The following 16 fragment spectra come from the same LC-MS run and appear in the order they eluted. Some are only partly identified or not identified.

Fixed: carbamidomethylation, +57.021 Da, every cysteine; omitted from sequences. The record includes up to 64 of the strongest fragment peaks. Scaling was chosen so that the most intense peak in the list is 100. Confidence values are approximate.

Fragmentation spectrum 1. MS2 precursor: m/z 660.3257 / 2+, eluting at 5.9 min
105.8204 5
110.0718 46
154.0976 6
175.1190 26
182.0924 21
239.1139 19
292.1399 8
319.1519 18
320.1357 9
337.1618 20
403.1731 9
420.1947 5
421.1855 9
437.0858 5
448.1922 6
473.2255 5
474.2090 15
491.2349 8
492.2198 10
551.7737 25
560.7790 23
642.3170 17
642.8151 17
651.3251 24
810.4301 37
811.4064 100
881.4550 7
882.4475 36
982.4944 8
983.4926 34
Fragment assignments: imm(H) 110.07, y1+ 175.12, b2-H2O+ 182.09, HT internal 239.11, b3-H2O+ 319.15, b3-NH3+ 320.14, b3+ 337.16, b4-H2O+ 420.19, b4-NH3+ 421.19, b5-H2O+ 491.23, b5-NH3+ 492.22, y11-H2O++ 551.77, y11++ 560.78, p-H2O++ 651.33, y8+ 811.41, y9+ 882.45, y10+ 983.49
Ranking:
- QAHTAPAAGQPN[Deamidated]R (strong)

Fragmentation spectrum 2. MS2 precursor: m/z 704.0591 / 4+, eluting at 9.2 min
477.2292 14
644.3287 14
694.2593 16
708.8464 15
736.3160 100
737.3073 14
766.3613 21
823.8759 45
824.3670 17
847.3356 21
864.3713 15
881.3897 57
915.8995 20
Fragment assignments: y5+ 477.23, b12++ 644.33, b13++ 708.85, y8+ 736.32, b14++ 766.36, b15++ 823.88, y9-NH3+ 847.34, y9+ 864.37, b16++ 881.39, b17-H2O++ 915.90
Ranking:
- RPPPSRPAPESDEDDDSTQGSN[Deamidated]GGSEK (strong)

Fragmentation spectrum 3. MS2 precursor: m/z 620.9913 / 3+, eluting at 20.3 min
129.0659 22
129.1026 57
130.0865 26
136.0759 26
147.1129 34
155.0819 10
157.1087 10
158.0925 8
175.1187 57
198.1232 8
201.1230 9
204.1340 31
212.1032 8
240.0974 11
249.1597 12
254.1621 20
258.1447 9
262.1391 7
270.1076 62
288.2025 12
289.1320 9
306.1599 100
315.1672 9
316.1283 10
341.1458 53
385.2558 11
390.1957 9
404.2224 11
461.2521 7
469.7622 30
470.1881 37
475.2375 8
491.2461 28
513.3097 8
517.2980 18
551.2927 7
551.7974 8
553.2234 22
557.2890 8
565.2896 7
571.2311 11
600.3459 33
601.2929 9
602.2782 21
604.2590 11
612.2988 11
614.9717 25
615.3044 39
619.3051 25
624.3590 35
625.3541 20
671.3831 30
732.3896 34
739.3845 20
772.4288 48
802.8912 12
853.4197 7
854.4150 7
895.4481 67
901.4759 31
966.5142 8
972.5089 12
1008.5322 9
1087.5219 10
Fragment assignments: y1-H2O+ 129.10, y1-NH3+ 130.09, imm(Y) 136.08, y1+ 147.11, y2+ 204.13, b2+ 254.16, y3-H2O+ 315.17, y4+ 390.20, y5+ 491.25, b10++ 565.29, y6-H2O+ 601.29, y6-NH3+ 602.28, p-NH3+++ 615.30, y6+ 619.31, b6+ 624.36, y7+ 732.39, b7+ 739.38, b8+ 853.42, y8+ 895.45, b9+ 966.51, y9+ 1008.53
Ranking:
- RPGQGKN[Deamidated]NIYIQTGEGK (strong)

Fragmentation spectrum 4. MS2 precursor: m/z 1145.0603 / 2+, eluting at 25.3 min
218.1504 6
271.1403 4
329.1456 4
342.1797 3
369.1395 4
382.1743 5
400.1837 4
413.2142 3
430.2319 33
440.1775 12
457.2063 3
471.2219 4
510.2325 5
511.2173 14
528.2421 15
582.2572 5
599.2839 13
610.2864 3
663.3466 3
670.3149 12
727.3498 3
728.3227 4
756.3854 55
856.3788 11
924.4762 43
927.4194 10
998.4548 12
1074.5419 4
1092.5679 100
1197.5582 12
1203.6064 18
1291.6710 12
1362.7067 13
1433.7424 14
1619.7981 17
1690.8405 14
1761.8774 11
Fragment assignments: y2+ 218.15, b3+ 271.14, AQQ[Deamidated] internal 329.15, AAAQ internal 342.18, b4-H2O+ 382.17, b4+ 400.18, y4+ 430.23, b5-NH3+ 440.18, b5+ 457.21, b6-H2O+ 510.23, b6-NH3+ 511.22, b6+ 528.24, b7-NH3+ 582.26, b7+ 599.28, PTQPDA internal 610.29, b8+ 670.31, b9+ 727.35, y7+ 756.39, b10+ 856.38, y9+ 924.48, b11+ 927.42, b12+ 998.45, y11-H2O+ 1074.54, y11+ 1092.57, b14+ 1197.56, y12-NH3+ 1203.61, y13+ 1291.67, y14+ 1362.71, y15+ 1433.74, y17+ 1619.80, y18+ 1690.84, y19+ 1761.88
Ranking:
- AAQQ[Deamidated]GAAAGEAAAQPAPAPTQPDAK (strong)
- AAQ[Deamidated]QGAAAGEAAAQPAPAPTQPDAK (very weak)
The peaks do not settle the modification site.

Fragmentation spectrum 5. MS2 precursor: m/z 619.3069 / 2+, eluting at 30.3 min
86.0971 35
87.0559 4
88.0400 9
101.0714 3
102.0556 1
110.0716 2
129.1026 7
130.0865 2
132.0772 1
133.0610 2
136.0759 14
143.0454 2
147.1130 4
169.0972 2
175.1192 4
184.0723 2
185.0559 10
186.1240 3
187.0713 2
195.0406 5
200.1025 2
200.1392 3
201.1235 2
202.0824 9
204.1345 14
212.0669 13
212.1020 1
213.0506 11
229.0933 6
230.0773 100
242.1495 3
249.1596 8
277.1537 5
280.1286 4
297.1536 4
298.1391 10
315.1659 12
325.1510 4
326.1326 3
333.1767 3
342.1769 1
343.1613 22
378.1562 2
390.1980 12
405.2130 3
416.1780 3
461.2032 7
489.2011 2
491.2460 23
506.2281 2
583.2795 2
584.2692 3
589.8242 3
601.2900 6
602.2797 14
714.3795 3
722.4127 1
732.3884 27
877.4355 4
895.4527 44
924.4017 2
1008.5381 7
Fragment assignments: imm(L/I) 86.10, imm(N) 87.06, a1+ 88.04, imm(Q) 101.07, imm(E) 102.06, y1-H2O+ 129.10, y1-NH3+ 130.09, imm(Y) 136.08, y1+ 147.11, y2-H2O+ 186.12, GE internal 187.07, a2+ 202.08, y2+ 204.13, b2-H2O+ 212.07, b2-NH3+ 213.05, b2+ 230.08, IQ internal 242.15, IY-CO internal 249.16, IY internal 277.15, a3+ 315.17, b3-H2O+ 325.15, b3-NH3+ 326.13, y3+ 333.18, b3+ 343.16, y4+ 390.20, YIQ internal 405.21, QTGE internal 416.18, b4-NH3+ 489.20, y5+ 491.25, b4+ 506.23, b5-NH3+ 602.28, y7-H2O+ 714.38, y7+ 732.39, y8-H2O+ 877.44, y8+ 895.45, y9+ 1008.54
Ranking:
- N[Deamidated]NIYIQTGEGK (weak)
- NN[Deamidated]IYIQTGEGK (weak)
The peaks do not settle the modification site.

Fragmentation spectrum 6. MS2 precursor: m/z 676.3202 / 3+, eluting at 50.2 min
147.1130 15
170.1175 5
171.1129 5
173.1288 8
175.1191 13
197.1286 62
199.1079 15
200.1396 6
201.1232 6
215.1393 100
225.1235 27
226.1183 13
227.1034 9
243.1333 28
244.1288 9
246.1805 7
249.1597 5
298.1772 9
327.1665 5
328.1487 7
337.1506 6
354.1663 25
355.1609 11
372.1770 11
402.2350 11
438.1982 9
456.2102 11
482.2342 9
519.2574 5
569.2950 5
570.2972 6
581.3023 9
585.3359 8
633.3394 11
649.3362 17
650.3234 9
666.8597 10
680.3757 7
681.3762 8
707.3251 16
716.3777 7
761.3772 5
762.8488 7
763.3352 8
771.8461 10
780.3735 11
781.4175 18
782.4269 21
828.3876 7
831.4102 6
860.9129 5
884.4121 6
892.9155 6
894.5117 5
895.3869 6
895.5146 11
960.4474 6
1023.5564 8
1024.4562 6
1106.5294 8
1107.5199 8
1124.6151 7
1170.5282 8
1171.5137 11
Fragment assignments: y1+ 147.11, a2+ 215.14, b2-H2O+ 225.12, b2+ 243.13, y2+ 246.18, b3-H2O+ 354.17, b3+ 372.18, ENKF internal 519.26, y6-CH4SO+ 585.34, y6+ 649.34, y12++ 707.33, y7-CH4SO+ 716.38, y13-H2O++ 762.85, y7-NH3+ 763.34, y13++ 771.85, y7+ 780.37, y14++ 828.39, y15-CH4SO++ 860.91, y15-NH3++ 884.41, y15++ 892.92, y8+ 895.39, y9-CH4SO+ 960.45, y9+ 1024.46, y10-CH4SO+ 1107.52, y10+ 1171.51
Ranking:
- EIELENKFEN[Deamidated]MGAQM[Oxidation]VK (moderate)
- EIELENKFEN[Deamidated]M[Oxidation]GAQMVK (very weak)
- EIELEN[Deamidated]KFENMGAQM[Oxidation]VK (very weak)
The peaks do not settle the modification site.

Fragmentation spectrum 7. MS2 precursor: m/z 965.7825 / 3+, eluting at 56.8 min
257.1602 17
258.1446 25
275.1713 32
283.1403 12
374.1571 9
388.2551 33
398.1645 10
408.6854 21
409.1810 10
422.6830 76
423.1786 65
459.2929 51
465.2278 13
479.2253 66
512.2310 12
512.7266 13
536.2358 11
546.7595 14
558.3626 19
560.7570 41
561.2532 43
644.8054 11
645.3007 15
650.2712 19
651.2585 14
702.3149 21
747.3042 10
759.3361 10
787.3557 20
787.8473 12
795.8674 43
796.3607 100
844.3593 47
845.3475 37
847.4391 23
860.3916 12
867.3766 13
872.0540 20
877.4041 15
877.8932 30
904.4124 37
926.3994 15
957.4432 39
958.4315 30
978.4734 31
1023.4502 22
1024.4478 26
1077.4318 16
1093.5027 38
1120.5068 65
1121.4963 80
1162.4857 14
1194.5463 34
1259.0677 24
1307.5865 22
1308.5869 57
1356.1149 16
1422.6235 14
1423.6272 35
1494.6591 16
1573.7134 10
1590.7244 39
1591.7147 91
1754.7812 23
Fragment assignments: y2-H2O+ 257.16, y2-NH3+ 258.14, y2+ 275.17, y3+ 388.26, y4+ 459.29, y5+ 558.36, y14-H2O++ 787.36, y14-NH3++ 787.85, y14++ 796.36, y7+ 847.44, y23+++ 872.05, y15++ 877.89, y24+++ 904.41, y8+ 978.47, y9+ 1093.50, y10+ 1194.55, y22++ 1259.07, y23++ 1307.59, y11+ 1308.59, y24++ 1356.11, y12+ 1423.63, y13+ 1494.66, y14-H2O+ 1573.71, y14+ 1591.71, y15+ 1754.78
Ranking:
- AIPPPENDGHIYPAN[Deamidated]NTDMCEVALQK (strong)
- AIPPPENDGHIYPANN[Deamidated]TDMCEVALQK (very weak)
The peaks do not settle the modification site.

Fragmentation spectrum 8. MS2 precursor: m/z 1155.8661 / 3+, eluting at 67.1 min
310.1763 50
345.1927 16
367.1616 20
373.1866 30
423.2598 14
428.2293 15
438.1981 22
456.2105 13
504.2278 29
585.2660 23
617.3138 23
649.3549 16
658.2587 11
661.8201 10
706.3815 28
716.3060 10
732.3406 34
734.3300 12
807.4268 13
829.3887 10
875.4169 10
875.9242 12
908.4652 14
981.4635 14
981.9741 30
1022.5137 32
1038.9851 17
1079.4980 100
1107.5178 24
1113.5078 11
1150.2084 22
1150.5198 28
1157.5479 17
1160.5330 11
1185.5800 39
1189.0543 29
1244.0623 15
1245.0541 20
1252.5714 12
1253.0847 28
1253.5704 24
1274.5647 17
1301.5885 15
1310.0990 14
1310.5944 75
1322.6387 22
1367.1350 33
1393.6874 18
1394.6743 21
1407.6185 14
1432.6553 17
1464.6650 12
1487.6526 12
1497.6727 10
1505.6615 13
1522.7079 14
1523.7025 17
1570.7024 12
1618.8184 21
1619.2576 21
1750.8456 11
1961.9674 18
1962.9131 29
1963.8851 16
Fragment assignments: y2+ 310.18, b4-H2O+ 367.16, PGAF internal 373.19, y3+ 423.26, b5-H2O+ 438.20, b5+ 456.21, PGAFM internal 504.23, b6-H2O+ 585.27, PGAFML internal 617.31, y5+ 649.35, y11++ 661.82, y6+ 706.38, b7-H2O+ 716.31, b7+ 734.33, y7+ 807.43, b8-H2O+ 829.39, y15++ 875.92, y8+ 908.47, y17++ 981.97, y9+ 1022.51, y18++ 1038.99, y19++ 1107.52, p-NH3+++ 1150.21, y10+ 1185.58, y20++ 1189.05, y21-H2O++ 1244.06, b11+ 1252.57, y21++ 1253.08, y22-NH3++ 1301.59, y22++ 1310.10, y11+ 1322.64, y12+ 1393.69, y25++ 1505.66, y13+ 1522.71, y13+ isotope 1523.70, y15+ 1750.85, y17+ 1962.91
Ranking:
- ETPGAFMLNQYHNPDN[Deamidated]IEAHYNTTGPEIYK (moderate)
- ETPGAFMLNQYHN[Deamidated]PDNIEAHYNTTGPEIYK (very weak)
The peaks do not settle the modification site.

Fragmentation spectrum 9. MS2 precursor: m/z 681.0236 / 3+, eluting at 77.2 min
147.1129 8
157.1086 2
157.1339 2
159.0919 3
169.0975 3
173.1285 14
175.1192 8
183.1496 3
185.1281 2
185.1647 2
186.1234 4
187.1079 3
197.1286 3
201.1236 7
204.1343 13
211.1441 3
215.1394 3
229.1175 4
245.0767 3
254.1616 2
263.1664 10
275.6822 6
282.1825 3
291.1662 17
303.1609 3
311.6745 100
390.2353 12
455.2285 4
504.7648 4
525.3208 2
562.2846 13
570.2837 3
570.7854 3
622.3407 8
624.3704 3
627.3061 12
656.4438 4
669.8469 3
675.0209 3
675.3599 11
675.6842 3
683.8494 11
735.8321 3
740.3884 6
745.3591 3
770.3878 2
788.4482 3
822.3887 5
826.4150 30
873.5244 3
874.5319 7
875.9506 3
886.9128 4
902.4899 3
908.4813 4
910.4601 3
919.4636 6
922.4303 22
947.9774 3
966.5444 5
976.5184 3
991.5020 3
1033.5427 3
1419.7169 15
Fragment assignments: y1+ 147.11, y2-H2O+ 186.12, y2-NH3+ 187.11, EV-CO internal 201.12, y2+ 204.13, EV internal 229.12, b2+ 254.16, y3+ 291.17, b5-NH3++ 303.16, b5++ 311.67, y4+ 390.24, b8++ 455.23, b9++ 504.76, y6+ 562.28, b10++ 570.28, b10++ isotope 570.79, b5+ 622.34, b11++ 627.31, p-H2O+++ 675.02, y7+ 675.36, b12++ 683.85, b13++ 740.39, y8+ 788.45, b15++ 826.42, b16++ 875.95, y9+ 902.49, b17-H2O++ 910.46, b17++ 919.46, b18++ 947.98, b9-NH3+ 991.50, y10+ 1033.54, y14+ 1419.72
Ranking:
- RPRPN[Deamidated]ASEVMNLIGDVSGK (very strong)

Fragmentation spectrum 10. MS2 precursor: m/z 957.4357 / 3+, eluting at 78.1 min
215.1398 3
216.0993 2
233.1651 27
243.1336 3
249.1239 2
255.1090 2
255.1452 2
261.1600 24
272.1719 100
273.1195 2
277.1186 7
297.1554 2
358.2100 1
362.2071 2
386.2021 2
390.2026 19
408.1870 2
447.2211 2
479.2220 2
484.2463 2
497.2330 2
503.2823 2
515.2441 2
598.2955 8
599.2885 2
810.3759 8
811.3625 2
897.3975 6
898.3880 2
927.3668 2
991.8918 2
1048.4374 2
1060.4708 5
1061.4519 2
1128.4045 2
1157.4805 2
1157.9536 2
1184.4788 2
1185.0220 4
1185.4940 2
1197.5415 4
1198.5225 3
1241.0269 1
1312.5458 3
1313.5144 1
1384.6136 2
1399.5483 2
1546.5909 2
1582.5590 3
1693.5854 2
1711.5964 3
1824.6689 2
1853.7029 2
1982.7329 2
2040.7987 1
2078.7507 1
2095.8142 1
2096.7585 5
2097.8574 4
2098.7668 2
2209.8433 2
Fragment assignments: EL-CO internal 215.14, GSA internal 216.10, a2+ 233.17, EL internal 243.13, FE-CO internal 249.12, y2-NH3+ 255.15, b2+ 261.16, y2+ 272.17, GGSA internal 273.12, FE internal 277.12, a3+ 362.21, b3+ 390.20, FELG internal 447.22, y4+ 484.25, b4+ 503.28, y5+ 598.30, y7+ 810.38, y8+ 897.40, y17++ 991.89, y18++ 1048.44, y9+ 1060.47, b22-H2O++ 1185.02, b22-NH3++ 1185.49, y10+ 1197.54, y23++ 1241.03, y11+ 1312.55
Ranking:
- LFELGGSAIEGSYFSN[Deamidated]HYSPDNPDPR (strong)

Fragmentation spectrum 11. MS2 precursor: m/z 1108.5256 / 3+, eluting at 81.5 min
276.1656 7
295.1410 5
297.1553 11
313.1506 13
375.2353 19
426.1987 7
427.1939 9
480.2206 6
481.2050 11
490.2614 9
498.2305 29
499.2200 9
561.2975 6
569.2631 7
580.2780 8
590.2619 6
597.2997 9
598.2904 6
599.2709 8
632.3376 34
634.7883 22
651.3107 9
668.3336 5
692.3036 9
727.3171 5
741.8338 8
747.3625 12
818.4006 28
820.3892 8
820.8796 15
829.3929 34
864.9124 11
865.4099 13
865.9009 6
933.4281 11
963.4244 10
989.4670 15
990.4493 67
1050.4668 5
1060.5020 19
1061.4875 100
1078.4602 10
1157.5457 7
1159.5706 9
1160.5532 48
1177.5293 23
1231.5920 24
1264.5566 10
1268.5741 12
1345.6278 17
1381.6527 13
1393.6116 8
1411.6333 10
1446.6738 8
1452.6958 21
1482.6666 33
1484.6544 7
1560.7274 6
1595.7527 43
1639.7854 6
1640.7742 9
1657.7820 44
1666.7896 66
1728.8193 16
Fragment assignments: y2+ 276.17, PNT-H2O internal 295.14, PAQ internal 297.16, PNT internal 313.15, y3+ 375.24, PAQE internal 426.20, PNTN internal 427.19, y4+ 490.26, PNTNA internal 498.23, y5+ 561.30, PNTNAV internal 597.30, y6+ 632.34, b13++ 741.83, y7+ 747.36, y8+ 818.40, y17-H2O++ 820.39, y17-NH3++ 820.88, y17++ 829.39, y18++ 864.91, y18++ isotope 865.41, y9+ 933.43, y10+ 990.45, a9+ 1050.47, y11+ 1061.49, b9+ 1078.46, y12+ 1160.55, b10+ 1177.53, y13+ 1231.59, b11+ 1264.56, y14+ 1345.63, b12-H2O+ 1393.61, b12+ 1411.63, y15+ 1446.67, b13+ 1482.67, y16+ 1560.73, b14+ 1595.75, y17+ 1657.78, b15+ 1666.79, y18+ 1728.82
Ranking:
- DVPAQEWDHVSFAIAPNTNAVAGN[Deamidated]ADAADVTR (very strong)

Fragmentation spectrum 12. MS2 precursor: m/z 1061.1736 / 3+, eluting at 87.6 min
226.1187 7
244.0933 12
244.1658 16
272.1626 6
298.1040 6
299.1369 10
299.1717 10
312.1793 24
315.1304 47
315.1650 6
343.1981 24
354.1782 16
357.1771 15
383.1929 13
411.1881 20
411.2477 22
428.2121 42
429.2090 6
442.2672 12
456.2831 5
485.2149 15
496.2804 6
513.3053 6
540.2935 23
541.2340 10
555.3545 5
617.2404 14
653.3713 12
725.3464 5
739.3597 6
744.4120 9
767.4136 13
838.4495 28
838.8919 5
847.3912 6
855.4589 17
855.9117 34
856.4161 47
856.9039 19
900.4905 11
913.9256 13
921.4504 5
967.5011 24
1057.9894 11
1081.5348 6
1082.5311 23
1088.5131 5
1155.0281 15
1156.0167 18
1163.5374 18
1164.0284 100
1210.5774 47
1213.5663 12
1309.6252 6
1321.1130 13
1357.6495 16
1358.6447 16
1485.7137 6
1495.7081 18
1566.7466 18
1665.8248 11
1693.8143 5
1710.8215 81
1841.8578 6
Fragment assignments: PQ internal 226.12, NE internal 244.09, b3-NH3+ 298.10, ANI internal 299.17, y2+ 312.18, b3+ 315.13, SQV internal 315.17, PQQ internal 354.18, NEL internal 357.18, b4-NH3+ 411.19, y3+ 411.25, b4+ 428.21, LLSQ internal 442.27, MPQQ internal 485.21, y4+ 540.29, PN[Deamidated]SWM internal 617.24, y5+ 653.37, b7-NH3+ 739.36, y6+ 767.41, y7+ 838.45, y14-NH3++ 847.39, b8+ 855.46, y14++ 855.91, y14++ isotope 856.42, y15++ 921.45, y8+ 967.50, y17++ 1057.99, y9+ 1081.53, y19-H2O++ 1155.03, y19++ 1164.03, y10+ 1210.58, y20++ 1213.57, y22++ 1321.11, y11+ 1357.65, y11+ isotope 1358.64, y12+ 1485.71, b26-NH3++ 1495.71, y14-NH3+ 1693.81, y14+ 1710.82, y15+ 1841.86
Ranking:
- ANELLSQVPN[Deamidated]SWMPQQFENEANIEVHR (strong)

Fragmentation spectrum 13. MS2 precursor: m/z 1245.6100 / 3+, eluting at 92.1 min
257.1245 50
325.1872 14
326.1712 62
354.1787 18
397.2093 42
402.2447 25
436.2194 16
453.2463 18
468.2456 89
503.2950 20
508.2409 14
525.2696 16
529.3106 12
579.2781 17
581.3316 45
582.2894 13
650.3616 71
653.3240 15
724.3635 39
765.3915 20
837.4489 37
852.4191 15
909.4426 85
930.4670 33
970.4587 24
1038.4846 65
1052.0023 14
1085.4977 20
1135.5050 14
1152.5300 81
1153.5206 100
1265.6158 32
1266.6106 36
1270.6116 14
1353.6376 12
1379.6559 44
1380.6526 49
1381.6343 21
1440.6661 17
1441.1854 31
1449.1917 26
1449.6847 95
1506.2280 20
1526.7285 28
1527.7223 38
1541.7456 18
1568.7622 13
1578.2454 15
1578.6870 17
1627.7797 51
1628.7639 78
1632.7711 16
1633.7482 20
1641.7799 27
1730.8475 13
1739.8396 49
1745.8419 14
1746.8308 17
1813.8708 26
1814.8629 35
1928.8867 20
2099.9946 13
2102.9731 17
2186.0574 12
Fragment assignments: b3+ 257.12, QPV internal 325.19, PVE internal 326.17, b4+ 354.18, PVEA internal 397.21, y4+ 402.24, b5-NH3+ 436.22, b5+ 453.25, PVEAA internal 468.25, y5+ 503.30, PVEAAI internal 581.33, b6+ 582.29, y6+ 650.36, b7+ 653.32, b8+ 724.36, y7+ 765.39, b9+ 837.45, y8+ 852.42, y9+ 909.44, y10+ 1038.48, y11-NH3+ 1135.51, y11+ 1152.53, y12+ 1265.62, y12+ isotope 1266.61, y13+ 1379.66, y13+ isotope 1380.65, y27-H2O++ 1440.67, y27-NH3++ 1441.19, y27++ 1449.68, y28++ 1506.23, y14+ 1526.73, y14+ isotope 1527.72, y29++ 1541.75, y30-NH3++ 1568.76, y15+ 1627.78, y31-H2O++ 1632.77, y31++ 1641.78, y33-H2O++ 1730.85, y33++ 1739.84, y17+ 1813.87, y17+ isotope 1814.86, y18+ 1928.89, y21+ 2186.06
Ranking:
- GAQPVEAAIPFEHTTSGLN[Deamidated]SVTFNINEGSDFTGAVR (moderate)
- GAQPVEAAIPFEHTTSGLNSVTFN[Deamidated]INEGSDFTGAVR (very weak)
The peaks do not settle the modification site.

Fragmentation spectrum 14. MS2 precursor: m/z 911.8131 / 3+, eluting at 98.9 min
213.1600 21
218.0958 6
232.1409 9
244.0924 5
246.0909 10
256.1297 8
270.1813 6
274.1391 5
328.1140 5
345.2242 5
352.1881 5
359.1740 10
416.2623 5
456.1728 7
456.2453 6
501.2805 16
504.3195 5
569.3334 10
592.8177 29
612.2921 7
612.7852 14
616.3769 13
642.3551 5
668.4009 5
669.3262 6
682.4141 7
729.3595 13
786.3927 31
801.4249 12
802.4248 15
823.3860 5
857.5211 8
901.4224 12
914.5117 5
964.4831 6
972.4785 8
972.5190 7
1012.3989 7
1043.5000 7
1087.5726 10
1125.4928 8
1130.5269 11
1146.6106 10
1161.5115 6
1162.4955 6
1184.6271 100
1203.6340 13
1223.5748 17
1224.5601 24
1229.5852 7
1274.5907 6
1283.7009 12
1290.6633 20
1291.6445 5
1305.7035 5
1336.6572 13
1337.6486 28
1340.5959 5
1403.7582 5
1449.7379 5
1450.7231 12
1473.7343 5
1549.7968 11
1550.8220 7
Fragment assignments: b2+ 213.16, y2+ 232.14, DQ internal 244.09, PDD internal 328.11, y3+ 345.22, y4+ 416.26, PDDQ internal 456.17, y11++ 592.82, b11++ 612.79, y6+ 616.38, y12++ 642.36, b12++ 669.33, y8+ 857.52, b9+ 964.48, y10+ 1087.57, y11+ 1184.63, b11+ 1224.56, y12+ 1283.70, b12+ 1337.65, b13+ 1450.72, b14+ 1549.80
Ranking:
- VIIDEAN[Deamidated]HAMELIVPDDQLSLAIGR (strong)

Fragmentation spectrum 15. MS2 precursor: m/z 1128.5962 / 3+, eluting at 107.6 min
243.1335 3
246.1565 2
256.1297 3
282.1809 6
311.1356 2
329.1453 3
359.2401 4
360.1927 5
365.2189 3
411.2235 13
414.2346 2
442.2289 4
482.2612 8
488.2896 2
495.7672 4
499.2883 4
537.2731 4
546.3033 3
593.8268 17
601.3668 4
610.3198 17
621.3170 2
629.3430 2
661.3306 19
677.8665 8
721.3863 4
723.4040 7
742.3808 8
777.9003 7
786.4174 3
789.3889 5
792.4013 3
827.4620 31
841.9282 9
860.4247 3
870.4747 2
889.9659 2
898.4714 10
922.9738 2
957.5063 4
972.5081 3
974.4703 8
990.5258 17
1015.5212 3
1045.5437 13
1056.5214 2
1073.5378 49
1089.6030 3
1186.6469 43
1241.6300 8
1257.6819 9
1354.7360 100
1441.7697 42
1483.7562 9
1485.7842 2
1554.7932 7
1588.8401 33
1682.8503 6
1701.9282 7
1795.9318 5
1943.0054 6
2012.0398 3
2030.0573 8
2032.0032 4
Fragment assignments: LE internal 243.13, y2+ 246.16, SPA internal 256.13, PAL internal 282.18, EAQ-H2O internal 311.14, EAQ internal 329.15, y3+ 359.24, PVY internal 360.19, PAPV internal 365.22, PALE internal 411.22, y7++ 414.23, LEAQ internal 442.23, PALEA internal 482.26, y8++ 495.77, b9++ 537.27, b4+ 546.30, y10++ 593.83, y5+ 601.37, PALEAQ internal 610.32, b11++ 621.32, y11++ 629.34, b5+ 661.33, b12++ 677.87, y13++ 721.39, b13++ 742.38, b14++ 777.90, b6+ 789.39, y7+ 827.46, b15++ 841.93, b7+ 860.42, b16-NH3++ 889.97, b16++ 898.47, y8-H2O+ 972.51, b8+ 974.47, y8+ 990.53, b18++ 1015.52, a9+ 1045.54, b9+ 1073.54, y9+ 1089.60, y10+ 1186.65, b11+ 1241.63, y11+ 1257.68, y13+ 1441.77, b13+ 1483.76, b14+ 1554.79, y14+ 1588.84, b15+ 1682.85, y15+ 1701.93, b16+ 1795.93, b17+ 1943.01, b18-H2O+ 2012.04
Ranking:
- LREFN[Deamidated]QANVPALEAQLFSPAPVYPELEIAR (very strong)

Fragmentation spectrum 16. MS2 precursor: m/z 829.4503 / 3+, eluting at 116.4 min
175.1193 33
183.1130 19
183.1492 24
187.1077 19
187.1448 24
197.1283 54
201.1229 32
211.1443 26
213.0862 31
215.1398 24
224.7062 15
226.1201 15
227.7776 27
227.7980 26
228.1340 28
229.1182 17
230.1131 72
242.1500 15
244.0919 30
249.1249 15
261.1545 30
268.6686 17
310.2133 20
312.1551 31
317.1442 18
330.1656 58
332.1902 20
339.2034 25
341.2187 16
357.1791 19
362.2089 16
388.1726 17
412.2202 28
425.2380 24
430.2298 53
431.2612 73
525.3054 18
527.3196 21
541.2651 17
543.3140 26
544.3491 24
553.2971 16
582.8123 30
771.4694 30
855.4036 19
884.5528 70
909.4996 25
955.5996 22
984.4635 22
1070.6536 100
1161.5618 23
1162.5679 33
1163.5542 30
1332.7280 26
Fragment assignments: b2-NH3+ 213.09, b2+ 230.11, y2+ 261.15, b3+ 317.14, y3+ 332.19, LIN internal 341.22, b4-H2O+ 412.22, b4+ 430.23, y4+ 431.26, b5-H2O+ 525.31, y5-NH3+ 527.32, b5+ 543.31, y5+ 544.35, y7+ 771.47, y8+ 884.55, y10+ 1070.65
Ranking:
- TQSLINDIN[Deamidated]ETSVSVLNLIVANK (weak)
- TQSLIN[Deamidated]DINETSVSVLNLIVANK (very weak)

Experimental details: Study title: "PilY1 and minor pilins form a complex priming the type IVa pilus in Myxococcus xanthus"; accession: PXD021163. Biological source: Myxococcus xanthus DK 1622. Proteins were subjected to digestion with trypsin. Measured on Q Exactive.